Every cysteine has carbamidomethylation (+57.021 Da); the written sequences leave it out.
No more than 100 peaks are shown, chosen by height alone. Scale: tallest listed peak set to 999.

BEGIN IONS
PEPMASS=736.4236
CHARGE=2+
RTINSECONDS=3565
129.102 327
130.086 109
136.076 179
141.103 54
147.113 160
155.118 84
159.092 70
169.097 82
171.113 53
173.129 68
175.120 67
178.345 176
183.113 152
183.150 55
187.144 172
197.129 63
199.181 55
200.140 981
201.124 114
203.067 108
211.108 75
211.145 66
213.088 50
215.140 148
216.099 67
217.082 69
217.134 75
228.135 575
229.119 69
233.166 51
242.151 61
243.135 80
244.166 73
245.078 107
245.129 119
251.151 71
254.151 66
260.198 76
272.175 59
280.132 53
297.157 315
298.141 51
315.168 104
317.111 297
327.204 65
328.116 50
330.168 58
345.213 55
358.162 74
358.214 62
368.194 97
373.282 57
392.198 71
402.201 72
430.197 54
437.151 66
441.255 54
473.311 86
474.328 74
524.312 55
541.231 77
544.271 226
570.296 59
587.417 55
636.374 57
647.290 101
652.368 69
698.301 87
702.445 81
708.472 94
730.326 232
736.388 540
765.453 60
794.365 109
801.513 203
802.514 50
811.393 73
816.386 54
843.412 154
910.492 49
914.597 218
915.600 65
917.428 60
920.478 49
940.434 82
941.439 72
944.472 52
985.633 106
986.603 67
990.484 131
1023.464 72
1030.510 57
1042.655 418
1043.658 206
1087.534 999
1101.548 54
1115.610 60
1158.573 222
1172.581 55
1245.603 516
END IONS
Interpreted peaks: 129.102 (y1-H2O) | 130.086 (y1-NH3) | 147.113 (y1) | 203.067 (b2) | 260.198 (y2) | 317.111 (b3) | 373.282 (y3) | 402.201 (a4) | 430.197 (b4) | 474.328 (y4) | 541.231 (b6-NH3) | 587.417 (y5) | 702.445 (y6) | 801.513 (y7) | 802.514 (y7 isotope) | 914.597 (y8) | 915.600 (y8 isotope) | 985.633 (y9) | 1042.655 (y10) | 1043.658 (y10 isotope)
Rank 1: SDNLGAIVDLTILK
Est. probability: 0.99
PTMs: none; Formula: C65H114N16O22; Precursor error: +2.2 ppm; Backbone bonds with an ion: 12 of 13; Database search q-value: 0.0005; Order not fixed by the main ion series: S1-D2

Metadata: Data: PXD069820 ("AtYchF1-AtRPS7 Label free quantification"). Organism: Arabidopsis thaliana. Conditions of this sample: material: whole seedlings; time: 11 days old. The peptides come from proteins digested with trypsin. Instrument and fragmentation method: Orbitrap Fusion Lumos, HCD.